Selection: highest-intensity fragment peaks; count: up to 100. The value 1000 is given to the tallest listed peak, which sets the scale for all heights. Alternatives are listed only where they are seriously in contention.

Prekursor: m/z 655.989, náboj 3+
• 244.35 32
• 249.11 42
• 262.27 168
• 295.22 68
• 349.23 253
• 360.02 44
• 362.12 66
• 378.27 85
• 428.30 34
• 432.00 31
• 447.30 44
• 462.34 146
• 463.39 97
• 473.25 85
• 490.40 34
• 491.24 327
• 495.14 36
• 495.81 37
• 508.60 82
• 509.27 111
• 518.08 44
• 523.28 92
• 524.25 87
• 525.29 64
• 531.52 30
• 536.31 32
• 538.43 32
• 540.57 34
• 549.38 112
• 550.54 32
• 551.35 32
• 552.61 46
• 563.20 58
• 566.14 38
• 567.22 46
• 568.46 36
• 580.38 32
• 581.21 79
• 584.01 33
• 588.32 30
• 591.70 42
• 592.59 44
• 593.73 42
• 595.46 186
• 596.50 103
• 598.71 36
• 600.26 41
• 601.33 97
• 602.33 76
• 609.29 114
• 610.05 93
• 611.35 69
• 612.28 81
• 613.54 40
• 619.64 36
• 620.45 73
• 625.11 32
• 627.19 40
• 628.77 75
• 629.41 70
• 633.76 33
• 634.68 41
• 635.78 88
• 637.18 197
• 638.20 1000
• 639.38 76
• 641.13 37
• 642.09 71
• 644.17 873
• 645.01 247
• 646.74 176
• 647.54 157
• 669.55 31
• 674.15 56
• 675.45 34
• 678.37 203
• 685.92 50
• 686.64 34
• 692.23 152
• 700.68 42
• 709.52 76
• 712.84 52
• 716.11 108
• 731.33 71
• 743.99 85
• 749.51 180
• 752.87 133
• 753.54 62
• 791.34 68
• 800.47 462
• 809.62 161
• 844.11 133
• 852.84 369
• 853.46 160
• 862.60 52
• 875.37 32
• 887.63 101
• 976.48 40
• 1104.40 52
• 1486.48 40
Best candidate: EYNEGVNGLQIAESISSR
Match probability: 99%
Theoretical neutral mass: 1964.9439 Da
Share of listed intensity explained: 41%
Bond coverage: 10 of 17
Source protein: Threonine--tRNA ligase (thrS, Q8AAP2)
Location: 13-30
Precursor neutral mass: 1964.945 Da
Peak labels: 262.27 (y2), 349.23 (y3), 462.34 (y4), 549.38 (y5), 678.37 (y6), 749.51 (y7), 862.60 (y8), 495.81 (y9²⁺), 638.20 (y12²⁺), 716.11 (y14²⁺), 536.31 (b4), 692.23 (b6), 976.48 (b9), 609.29 (b11²⁺), 709.52 (b13²⁺), 752.87 (b14²⁺), 809.62 (b15²⁺), 852.84 (b16²⁺), 635.78 (b12-H2O²⁺), 743.99 (b14-H2O²⁺), 800.47 (b15-H2O²⁺), 844.11 (b16-H2O²⁺), 887.63 (b17-H2O²⁺), 550.54 (y5+i)

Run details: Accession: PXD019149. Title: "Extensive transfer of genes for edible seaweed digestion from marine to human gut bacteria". Taxon: Bacteroides thetaiotaomicron. The sample: strain: 3731. Proteins were digested with trypsin. Run on LTQ Orbitrap Classic. Expect fragment mass errors of up to 0.5 m/z.